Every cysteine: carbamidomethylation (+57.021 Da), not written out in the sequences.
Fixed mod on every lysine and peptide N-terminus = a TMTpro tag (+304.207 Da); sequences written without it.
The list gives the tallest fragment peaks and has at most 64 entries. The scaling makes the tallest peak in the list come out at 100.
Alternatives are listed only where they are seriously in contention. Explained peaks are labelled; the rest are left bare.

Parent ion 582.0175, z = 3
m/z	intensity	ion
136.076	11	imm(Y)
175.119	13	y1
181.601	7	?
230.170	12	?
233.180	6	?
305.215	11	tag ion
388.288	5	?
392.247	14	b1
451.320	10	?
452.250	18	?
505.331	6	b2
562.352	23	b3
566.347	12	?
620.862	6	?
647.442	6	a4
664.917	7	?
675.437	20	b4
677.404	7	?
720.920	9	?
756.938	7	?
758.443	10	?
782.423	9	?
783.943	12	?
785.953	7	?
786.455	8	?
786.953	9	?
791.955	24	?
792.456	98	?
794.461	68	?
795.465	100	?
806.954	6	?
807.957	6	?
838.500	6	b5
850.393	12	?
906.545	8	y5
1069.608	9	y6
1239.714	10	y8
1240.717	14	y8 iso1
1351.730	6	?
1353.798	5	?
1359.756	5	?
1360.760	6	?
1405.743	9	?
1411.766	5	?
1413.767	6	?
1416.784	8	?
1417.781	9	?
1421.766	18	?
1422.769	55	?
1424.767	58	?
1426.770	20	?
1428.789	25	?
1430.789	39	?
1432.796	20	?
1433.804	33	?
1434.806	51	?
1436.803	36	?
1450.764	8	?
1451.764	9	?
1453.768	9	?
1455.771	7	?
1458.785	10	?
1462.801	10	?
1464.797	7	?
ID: SLGLYGKNQR, 90%
Modified residues: only the fixed ones; Molecular formula: C65[13C]14H132N18[15N]4O21; Calculated monoisotopic mass: 1743.0288 Da; Explained intensity: 14%; Bonds covered: 6 of 9; Measured neutral mass: 1743.031 Da

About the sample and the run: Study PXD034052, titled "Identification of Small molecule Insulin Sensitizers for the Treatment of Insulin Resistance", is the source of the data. Sample: Mus musculus. Experimental condition: multiplex: pooled TMTpro-16plex channels of mixed experimental conditions. The proteins had been digested by trypsin. MS/MS on Orbitrap Eclipse, fragmentation by HCD.